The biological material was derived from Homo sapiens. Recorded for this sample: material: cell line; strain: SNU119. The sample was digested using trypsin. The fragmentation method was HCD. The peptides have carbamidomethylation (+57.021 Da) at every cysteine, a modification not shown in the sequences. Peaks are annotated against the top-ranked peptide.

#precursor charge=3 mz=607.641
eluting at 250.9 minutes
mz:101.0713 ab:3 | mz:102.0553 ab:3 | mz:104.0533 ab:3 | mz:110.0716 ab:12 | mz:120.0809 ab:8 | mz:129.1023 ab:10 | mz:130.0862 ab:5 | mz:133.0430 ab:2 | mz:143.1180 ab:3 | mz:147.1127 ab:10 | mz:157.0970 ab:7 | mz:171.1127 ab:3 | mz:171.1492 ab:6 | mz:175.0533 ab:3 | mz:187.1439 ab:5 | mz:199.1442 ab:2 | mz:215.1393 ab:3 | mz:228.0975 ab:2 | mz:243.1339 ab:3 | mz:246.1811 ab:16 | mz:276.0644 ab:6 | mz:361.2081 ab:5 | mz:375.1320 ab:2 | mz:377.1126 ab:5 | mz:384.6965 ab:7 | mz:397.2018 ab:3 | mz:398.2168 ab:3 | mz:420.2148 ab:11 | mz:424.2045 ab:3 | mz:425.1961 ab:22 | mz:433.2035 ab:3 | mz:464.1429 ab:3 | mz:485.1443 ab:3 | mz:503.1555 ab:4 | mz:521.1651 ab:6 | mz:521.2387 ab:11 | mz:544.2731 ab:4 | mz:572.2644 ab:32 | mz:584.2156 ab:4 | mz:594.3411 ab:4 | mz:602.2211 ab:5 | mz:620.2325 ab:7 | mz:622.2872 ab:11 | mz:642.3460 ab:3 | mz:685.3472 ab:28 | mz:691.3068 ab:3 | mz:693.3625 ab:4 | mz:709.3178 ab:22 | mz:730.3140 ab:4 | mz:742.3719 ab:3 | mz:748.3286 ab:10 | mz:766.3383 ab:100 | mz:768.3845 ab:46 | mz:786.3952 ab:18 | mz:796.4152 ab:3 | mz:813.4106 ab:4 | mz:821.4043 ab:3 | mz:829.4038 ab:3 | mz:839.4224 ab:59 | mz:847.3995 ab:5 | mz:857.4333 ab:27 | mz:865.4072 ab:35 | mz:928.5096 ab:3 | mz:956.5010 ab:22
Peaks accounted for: 104.0533 is immonium M, 110.0716 is immonium H, 120.0809 is immonium F, 129.1023 is y1-18, 130.0862 is y1-17, 133.0430 is immonium C(cam), 143.1180 is int AV-28, 147.1127 is y1, 157.0970 is int VG, 171.1127 is int AV, 171.1492 is int VV-28, 175.0533 is b1, 187.1439 is int LT-28, 199.1442 is int VV, 215.1393 is int LT, 246.1811 is y2, 276.0644 is int CD, 361.2081 is y3, 375.1320 is int CDV, 377.1126 is int TCD, 384.6965 is b6-18^2+, 397.2018 is a3, 398.2168 is int LHF, 420.2148 is b7-18^2+, 424.2045 is y8-18^2+, 425.1961 is b3, 433.2035 is y8^2+, 464.1429 is int STCD, 521.2387 is y4, 544.2731 is a4, 572.2644 is b4, 622.2872 is y5, 685.3472 is b5, 691.3068 is y6-18, 709.3178 is y6, 748.3286 is y7-18, 766.3383 is y7, 768.3845 is b6-18, 786.3952 is b6, 839.4224 is b7-18, 847.3995 is y8-18, 857.4333 is b7, 865.4072 is y8, 928.5096 is a8, 956.5010 is b8
Proposed peptides:
1. (+43.01)-MLHFLTAVVGSTCDVK [high]
Protein's organism: Homo sapiens